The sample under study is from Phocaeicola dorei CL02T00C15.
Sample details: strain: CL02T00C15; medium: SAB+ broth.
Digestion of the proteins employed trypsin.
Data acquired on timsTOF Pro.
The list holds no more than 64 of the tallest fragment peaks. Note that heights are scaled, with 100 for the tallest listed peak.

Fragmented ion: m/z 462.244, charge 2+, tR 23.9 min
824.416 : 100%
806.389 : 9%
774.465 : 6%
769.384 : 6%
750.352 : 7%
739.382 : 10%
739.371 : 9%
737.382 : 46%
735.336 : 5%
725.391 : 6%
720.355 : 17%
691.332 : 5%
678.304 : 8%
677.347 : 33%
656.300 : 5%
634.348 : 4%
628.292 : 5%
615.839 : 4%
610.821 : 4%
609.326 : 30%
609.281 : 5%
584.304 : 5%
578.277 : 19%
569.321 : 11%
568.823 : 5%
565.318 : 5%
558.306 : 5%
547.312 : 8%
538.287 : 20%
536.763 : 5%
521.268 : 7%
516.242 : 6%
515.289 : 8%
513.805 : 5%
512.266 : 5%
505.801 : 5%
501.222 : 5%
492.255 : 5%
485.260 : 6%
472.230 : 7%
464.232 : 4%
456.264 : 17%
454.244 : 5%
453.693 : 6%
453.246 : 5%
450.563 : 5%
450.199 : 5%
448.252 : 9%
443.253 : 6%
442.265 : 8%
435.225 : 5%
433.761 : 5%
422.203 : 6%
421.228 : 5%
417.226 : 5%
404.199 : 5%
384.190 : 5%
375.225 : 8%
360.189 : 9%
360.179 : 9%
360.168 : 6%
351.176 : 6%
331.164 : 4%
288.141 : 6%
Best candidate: VSQAYLDK (0.99)
PTMs: none; Molecular formula: C41H66N10O14; Calculated monoisotopic mass: 922.4760 Da; Matched intensity: 40%; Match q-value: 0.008; Taxon: Phocaeicola dorei
Matched peaks: 375.23 -> y3, 538.29 -> y4, 609.33 -> y5, 737.38 -> y6, 824.42 -> y7, 521.27 -> y4-NH3, 720.36 -> y6-NH3, 360.19 -> y6-H2O 2+, 404.20 -> y7-NH3 2+, 453.25 -> prec-H2O 2+, 450.20 -> internal-SQAY